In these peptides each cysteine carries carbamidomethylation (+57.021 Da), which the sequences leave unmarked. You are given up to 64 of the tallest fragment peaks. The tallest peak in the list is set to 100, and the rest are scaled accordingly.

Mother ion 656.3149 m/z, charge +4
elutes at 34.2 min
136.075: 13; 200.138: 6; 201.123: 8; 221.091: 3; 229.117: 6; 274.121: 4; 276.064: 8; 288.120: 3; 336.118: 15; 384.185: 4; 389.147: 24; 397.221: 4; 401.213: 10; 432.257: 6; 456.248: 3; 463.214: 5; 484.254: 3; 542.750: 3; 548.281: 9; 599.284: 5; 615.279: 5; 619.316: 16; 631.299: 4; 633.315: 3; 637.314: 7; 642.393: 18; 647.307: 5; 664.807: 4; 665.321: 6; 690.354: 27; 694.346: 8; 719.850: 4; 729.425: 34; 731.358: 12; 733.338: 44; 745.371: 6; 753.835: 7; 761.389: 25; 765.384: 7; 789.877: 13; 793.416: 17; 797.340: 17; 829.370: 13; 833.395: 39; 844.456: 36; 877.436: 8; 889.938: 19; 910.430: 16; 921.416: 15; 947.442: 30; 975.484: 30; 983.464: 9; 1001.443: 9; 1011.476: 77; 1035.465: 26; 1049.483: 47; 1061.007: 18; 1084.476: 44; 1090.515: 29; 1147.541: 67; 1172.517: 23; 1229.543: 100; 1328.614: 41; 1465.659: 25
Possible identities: {"LCDLVGADISLHVGHNCAAAFPER": "99%"}
Modified residues: only the fixed ones; Formula: C112H176N34O35S2; Monoisotopic mass: 2621.2479 Da; Cleavages seen: 19 of 23; Protein match: 3-hydroxyacyl-CoA dehydrogenase (PPAR00522_LOCUS4198, A0A7S0UTE4); Protein positions: 537-560
Peak assignments: y3 (401.213) | y4 (548.281) | y5 (619.316) | y6 (690.354) | y7 (761.389) | y8 (921.416) | y9 (1035.465) | y10 (1172.517) | y11 (1229.543) | y11^2+ (615.279) | y12 (1328.614) | y12^2+ (664.807) | y13 (1465.659) | y13^2+ (733.338) | y14^2+ (789.877) | y15^2+ (833.395) | y16^2+ (889.938) | y17^2+ (947.442) | y19^2+ (1011.476) | y20^2+ (1061.007) | y21^3+ (745.371) | b2 (274.121) | b3 (389.147) | y3-NH3 (384.185) | IS internal (201.123) | DL internal (229.117) | CD internal (276.064)

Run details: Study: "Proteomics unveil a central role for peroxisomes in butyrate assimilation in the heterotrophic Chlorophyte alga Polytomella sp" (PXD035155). Sample source (organism): Polytomella sp. SAG 198.80. Conditions of this sample: strain: SAG 198.80; material: cells; medium: HBP medium with butyrate (1 gC/L); time: exponential growth phase. Proteolysis was carried out with trypsin. Measurements were performed with Q Exactive HF as the instrument.